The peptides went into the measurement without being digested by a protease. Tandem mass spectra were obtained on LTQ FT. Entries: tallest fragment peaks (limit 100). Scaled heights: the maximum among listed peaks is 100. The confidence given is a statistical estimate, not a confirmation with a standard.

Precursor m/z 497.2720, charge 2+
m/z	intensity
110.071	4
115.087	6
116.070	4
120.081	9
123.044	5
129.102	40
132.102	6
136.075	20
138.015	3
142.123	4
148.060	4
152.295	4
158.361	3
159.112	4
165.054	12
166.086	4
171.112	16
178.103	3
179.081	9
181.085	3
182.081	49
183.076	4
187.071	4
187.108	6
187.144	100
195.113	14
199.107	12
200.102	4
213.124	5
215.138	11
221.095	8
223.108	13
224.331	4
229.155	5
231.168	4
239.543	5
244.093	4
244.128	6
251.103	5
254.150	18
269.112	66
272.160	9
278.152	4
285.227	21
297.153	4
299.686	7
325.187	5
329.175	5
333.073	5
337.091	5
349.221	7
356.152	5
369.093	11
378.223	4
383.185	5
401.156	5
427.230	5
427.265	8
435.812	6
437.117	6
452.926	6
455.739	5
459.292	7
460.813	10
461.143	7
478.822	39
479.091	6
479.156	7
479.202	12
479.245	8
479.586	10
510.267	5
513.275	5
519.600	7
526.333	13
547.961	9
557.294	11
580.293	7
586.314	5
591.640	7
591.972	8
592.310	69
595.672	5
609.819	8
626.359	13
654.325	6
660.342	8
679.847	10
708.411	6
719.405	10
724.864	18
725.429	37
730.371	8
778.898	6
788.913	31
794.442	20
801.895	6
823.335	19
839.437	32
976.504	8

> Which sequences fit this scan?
{"AQKNALVSY": "high"}

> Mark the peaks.
269.112  y2
182.081  y1
725.429  b7
136.075  Imm-Y
794.442  y7
626.359  b6
427.265  int KNAL
251.103  y2-H2O
513.275  b5
200.102  b2
183.076  b2-NH3

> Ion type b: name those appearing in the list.
b2, b5, b6 and b7.

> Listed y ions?
y1, y2 and y7.

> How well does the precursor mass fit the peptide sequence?
The calculated m/z equals 497.2718; accordingly, the error equals +0.4 ppm.